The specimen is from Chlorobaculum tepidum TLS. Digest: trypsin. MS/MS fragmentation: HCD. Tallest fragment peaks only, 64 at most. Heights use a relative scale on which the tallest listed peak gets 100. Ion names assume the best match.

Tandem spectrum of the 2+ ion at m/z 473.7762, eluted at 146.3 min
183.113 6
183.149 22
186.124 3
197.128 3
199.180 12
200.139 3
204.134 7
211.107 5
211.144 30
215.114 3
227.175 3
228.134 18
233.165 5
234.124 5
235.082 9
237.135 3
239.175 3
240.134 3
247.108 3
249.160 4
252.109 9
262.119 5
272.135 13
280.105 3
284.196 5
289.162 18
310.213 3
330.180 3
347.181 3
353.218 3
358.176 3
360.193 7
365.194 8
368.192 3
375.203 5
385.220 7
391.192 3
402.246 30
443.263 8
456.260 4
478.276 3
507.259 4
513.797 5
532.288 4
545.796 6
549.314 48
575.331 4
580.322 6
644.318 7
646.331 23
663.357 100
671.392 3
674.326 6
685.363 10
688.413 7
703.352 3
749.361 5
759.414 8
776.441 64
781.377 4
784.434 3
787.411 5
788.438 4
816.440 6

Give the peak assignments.
663.357 → y5
776.441 → y6
549.314 → y4
402.246 → y3
646.331 → y5-NH3
289.162 → y2
228.134 → internal LN
272.135 → y2-NH3
759.414 → y6-NH3
385.220 → y3-NH3
234.124 → internal NF-CO
284.196 → b3
375.203 → internal LNF
262.119 → internal NF
532.288 → y4-NH3
200.139 → internal LN-CO

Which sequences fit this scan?
GLLNFLNR (0.99)
Likely also present: ILNHPLIPLVHHGM[Oxidation]VGK [z=4] - y2 204.134, b2 227.175, b4 478.276, y5 507.259, b5 575.331, y6 644.318, b6 688.413, y7 781.377